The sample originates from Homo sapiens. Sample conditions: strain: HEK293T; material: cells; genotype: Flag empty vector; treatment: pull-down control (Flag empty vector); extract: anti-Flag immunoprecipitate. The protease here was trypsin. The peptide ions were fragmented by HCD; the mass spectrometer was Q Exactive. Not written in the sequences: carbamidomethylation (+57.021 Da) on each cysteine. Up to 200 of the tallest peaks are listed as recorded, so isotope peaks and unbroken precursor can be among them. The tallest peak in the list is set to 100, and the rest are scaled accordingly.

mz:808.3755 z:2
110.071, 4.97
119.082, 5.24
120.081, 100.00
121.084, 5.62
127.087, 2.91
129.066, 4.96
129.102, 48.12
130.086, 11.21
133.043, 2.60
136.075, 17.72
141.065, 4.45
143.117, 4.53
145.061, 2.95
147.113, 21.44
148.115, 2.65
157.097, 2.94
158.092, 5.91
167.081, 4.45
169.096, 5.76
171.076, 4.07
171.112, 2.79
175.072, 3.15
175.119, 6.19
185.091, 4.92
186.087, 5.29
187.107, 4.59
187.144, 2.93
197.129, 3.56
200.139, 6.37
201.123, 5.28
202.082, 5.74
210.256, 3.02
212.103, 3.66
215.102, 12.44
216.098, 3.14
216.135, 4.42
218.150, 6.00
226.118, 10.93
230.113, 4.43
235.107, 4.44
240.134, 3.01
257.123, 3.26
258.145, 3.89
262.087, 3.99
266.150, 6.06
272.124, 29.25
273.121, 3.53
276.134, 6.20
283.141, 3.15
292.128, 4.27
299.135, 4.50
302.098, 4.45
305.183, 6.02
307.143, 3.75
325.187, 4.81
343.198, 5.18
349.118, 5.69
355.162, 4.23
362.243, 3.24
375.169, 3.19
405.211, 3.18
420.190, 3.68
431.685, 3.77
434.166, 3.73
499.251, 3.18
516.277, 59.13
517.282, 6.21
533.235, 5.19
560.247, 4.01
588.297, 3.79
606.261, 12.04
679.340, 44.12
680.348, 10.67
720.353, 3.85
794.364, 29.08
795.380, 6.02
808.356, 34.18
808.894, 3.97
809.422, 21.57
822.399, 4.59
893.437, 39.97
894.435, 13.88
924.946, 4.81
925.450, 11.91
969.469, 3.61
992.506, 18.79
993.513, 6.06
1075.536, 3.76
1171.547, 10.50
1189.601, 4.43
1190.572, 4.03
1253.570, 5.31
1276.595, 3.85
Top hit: AGFSGGM[Oxidation]VVDYPNSAK [very high, 99%]
Mods: oxidation on M7
Chemical formula: C70H106N18O24S
Share of listed intensity explained: 62%
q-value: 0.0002
Protein match: 18S rRNA (guanine-N(7))-methyltransferase (BUD23, O43709)
Residues: 181-196
Taxon: Homo sapiens
Residues the ladder does not order: A1-G2, S4-G5, G6-M7, P12-N13
Annotation:
ion	m/z
immonium F	120.081
immonium F 13C	121.084
b2	129.066
y1-H2O	129.102
y1-NH3	130.086
immonium Y	136.075
int SG	145.061
y1	147.113
y1 13C	148.115
int VD-CO	187.107
y2-H2O	200.139
y2-NH3	201.123
int NS	202.082
int PN	212.103
int VD	215.102
y2	218.150
int FS	235.107
int GGM[Oxidation]	262.087
int NSA	273.121
b3	276.134
int GFS	292.128
int PNS	299.135
y3	305.183
int SGGM[Oxidation]	349.118
int YPN	375.169
b5	420.190
y5-NH3	499.251
y5	516.277
y5 13C	517.282
b7-CH4SO	560.247
y6	679.340
y6 13C	680.348
y7	794.364
y8	893.437
y8 13C	894.435
y9	992.506
y9 13C	993.513
y10-CH4SO	1075.536